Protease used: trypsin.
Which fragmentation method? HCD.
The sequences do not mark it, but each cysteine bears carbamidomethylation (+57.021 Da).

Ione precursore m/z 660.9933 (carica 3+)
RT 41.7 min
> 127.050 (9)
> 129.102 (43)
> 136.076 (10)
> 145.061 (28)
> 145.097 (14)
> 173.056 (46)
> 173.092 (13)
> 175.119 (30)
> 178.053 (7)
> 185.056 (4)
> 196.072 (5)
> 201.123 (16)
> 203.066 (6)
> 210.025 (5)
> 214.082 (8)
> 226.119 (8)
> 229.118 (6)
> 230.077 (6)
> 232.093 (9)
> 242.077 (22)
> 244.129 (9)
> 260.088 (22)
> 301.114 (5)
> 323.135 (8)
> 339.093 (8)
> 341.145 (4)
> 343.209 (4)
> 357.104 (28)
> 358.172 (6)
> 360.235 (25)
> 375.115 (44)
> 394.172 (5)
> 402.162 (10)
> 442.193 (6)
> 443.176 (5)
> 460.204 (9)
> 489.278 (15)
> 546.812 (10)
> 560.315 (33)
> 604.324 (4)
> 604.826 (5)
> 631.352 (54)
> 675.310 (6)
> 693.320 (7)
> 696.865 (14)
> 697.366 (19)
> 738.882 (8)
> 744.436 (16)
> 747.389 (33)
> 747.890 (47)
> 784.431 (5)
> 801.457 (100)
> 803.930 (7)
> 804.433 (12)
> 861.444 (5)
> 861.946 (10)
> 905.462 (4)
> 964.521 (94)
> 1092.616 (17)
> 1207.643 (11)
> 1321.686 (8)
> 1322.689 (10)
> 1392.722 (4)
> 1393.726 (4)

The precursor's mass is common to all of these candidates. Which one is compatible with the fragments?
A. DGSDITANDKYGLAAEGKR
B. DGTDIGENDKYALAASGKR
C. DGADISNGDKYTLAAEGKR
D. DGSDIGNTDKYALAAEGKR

Choice A (DGSDITANDKYGLAAEGKR). Matching the b and y ions to the spectrum gives 21 for A, 3 for B, 7 for C and 13 for D.

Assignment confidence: confident
Annotated peaks: 136.076 immonium Y, 145.061 a2+, 145.097 internal TA-CO, 173.056 b2+, 173.092 internal TA, 175.119 y1+, 185.056 internal SD-H2O, 201.123 internal DI-CO, 203.066 internal SD, 229.118 internal DI, 230.077 internal ND, 232.093 a3+, 242.077 b3-H2O+, 244.129 internal DK, 260.088 b3+, 301.114 internal AND, 343.209 y3-NH3+, 357.104 b4-H2O+, 358.172 internal NDK, 360.235 y3+, 375.115 b4+, 402.162 internal TAND, 489.278 y4+, 546.812 y10++, 560.315 y5+, 604.324 y11++, 604.826 y11++ iso1, 631.352 y6+, 696.865 y13++, 697.366 y13++ iso1, 738.882 y14-NH3++, 744.436 y7+, 747.389 y14++, 747.890 y14++ iso1, 784.431 y8-NH3+, 801.457 y8+, 803.930 y15++, 804.433 y15++ iso1, 861.444 y16++, 964.521 y9+, 1092.616 y10+, 1207.643 y11+, 1321.686 y12+, 1322.689 y12+ iso1, 1392.722 y13+, 1393.726 y13+ iso1